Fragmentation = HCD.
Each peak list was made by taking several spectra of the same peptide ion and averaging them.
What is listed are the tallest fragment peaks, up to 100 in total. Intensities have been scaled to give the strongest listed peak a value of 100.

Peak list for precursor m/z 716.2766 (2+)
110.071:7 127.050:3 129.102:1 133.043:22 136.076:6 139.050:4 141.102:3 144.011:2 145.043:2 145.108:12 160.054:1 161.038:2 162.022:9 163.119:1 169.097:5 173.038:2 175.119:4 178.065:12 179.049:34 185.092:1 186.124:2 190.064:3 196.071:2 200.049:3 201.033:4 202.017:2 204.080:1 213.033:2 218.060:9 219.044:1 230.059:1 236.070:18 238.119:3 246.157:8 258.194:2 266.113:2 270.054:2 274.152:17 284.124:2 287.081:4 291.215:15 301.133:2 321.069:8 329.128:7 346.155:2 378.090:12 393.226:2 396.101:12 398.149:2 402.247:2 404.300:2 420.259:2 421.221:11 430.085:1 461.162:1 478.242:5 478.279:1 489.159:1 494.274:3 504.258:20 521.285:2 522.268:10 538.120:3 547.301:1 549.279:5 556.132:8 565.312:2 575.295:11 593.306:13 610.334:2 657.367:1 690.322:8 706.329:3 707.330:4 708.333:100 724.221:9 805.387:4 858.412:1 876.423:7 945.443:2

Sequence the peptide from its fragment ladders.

The precursor's neutral mass is 1430.539 Da, given m/z 716.2766 and charge 2+.

With water plus a proton (19.018) as the starting point, the y ladder from the C-terminus reads:
y? 179.049: +160.031 = a gap, perhaps C + G
y? 236.070: +57.021 = G
y? 396.101: +160.031 = a gap, perhaps C + G
y? 556.132: +160.031 = a gap, perhaps C + G
y? 724.221: +168.089 = a gap, perhaps A + P
Going from the last y ion to the whole peptide (MH+): 707.32 = a gap of unknown composition

In the b series, reading runs from the N-terminus and begins at a proton (1.007):
b1 274.152: +273.145 = E with the terminal +144.10
b2 421.221: +147.069 = F
b3 522.268: +101.047 = T
b4 593.306: +71.038 = A
b5 708.333: +115.027 = D
b6 805.387: +97.054 = P
b7 876.423: +71.036 = A

What the steps support is [iTRAQ4plex]-EFTADPA(160.031 Da)(160.031 Da)G(160.031 Da); they leave the rest open.

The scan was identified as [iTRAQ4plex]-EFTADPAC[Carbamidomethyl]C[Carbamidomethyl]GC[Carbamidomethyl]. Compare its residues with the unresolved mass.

160.031: C[Carbamidomethyl], 160.031 by calculation
160.031: C[Carbamidomethyl], 160.031 by calculation
160.031: C[Carbamidomethyl], 160.031 by calculation
Calculated mass 1430.539 Da; observed 1430.539 Da.

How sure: 0.99
Fragment annotation: 179.049 y1; 236.070 y2; 396.101 y3; 556.132 y4; 724.221 y6; 274.152 b1; 421.221 b2; 522.268 b3; 593.306 b4; 708.333 b5; 805.387 b6; 876.423 b7; 161.038 y1-H2O; 218.060 y2-H2O; 378.090 y3-H2O; 538.120 y4-H2O; 504.258 b3-H2O; 575.295 b4-H2O; 690.322 b5-H2O; 858.412 b7-H2O; 246.157 a1; 393.226 a2; 494.274 a3; 565.312 a4; 141.102 int(PA-CO); 169.097 int(PA); 284.124 int(ADP); 321.069 int(C[Carbamidomethyl]C[Carbamidomethyl]); 329.128 int(PAC[Carbamidomethyl]); 489.159 int(PAC[Carbamidomethyl]C[Carbamidomethyl]); 133.043 imm. C(cam); 145.108 cleaved tag